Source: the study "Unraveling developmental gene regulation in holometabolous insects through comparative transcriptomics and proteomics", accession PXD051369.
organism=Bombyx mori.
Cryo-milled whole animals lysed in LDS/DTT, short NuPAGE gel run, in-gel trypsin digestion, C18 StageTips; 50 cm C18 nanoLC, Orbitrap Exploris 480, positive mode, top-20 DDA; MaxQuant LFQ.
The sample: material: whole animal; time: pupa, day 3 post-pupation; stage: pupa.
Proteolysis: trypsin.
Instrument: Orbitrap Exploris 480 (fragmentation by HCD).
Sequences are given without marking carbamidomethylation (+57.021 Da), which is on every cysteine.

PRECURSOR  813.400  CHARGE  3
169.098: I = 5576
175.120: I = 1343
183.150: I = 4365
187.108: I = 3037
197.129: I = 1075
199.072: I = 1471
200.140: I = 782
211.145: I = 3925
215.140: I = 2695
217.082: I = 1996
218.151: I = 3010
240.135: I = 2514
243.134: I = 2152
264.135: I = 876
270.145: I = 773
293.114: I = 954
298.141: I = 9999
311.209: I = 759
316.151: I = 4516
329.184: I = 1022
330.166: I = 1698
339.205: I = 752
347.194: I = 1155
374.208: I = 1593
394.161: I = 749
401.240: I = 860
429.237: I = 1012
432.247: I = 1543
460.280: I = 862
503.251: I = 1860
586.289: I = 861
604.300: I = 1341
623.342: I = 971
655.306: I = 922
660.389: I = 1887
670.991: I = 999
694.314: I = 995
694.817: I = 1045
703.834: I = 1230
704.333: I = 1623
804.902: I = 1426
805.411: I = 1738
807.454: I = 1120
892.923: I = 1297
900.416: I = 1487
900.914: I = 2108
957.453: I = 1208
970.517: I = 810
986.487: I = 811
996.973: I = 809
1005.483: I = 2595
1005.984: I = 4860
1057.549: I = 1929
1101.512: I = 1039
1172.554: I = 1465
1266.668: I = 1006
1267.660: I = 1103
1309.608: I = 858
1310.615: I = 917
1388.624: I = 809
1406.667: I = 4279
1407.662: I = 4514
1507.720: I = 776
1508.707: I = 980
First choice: VSELPLYETPHADYAEYLEAK, probability 99%
PTMs: none
Formula: C112H164N24O37
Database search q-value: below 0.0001
Annotation: 298.141 = b3-H2O, 169.098 = b2-H2O, 1005.984 = y17 2+ 13C, 316.151 = b3, 1407.662 = y12 13C, 183.150 = int LP-CO, 1406.667 = y12, 211.145 = int LP, 187.108 = b2, 218.151 = y2, 215.140 = int EL-CO, 1005.483 = y17 2+, 243.134 = int EL, 900.914 = y15 2+ 13C, 217.082 = int SE, 503.251 = int PLYE, 805.411 = y7-H2O, 330.166 = y3-NH3, 704.333 = y12 2+ 13C, 374.208 = int PLY, 900.416 = y15 2+, 199.072 = int SE-H2O, 1172.554 = y10, 604.300 = int PLYET, 703.834 = y12 2+, 347.194 = y3, 1101.512 = y9, 329.184 = y3-H2O, 429.237 = b4, 623.342 = y5, 293.114 = int YE, 655.306 = y11 2+, 1310.615 = y11 13C, 460.280 = y4, 401.240 = a4, 1309.608 = y11, 986.487 = y8, 996.973 = y17-NH3 2+, 200.140 = y2-H2O, 1507.720 = y13, 394.161 = int YET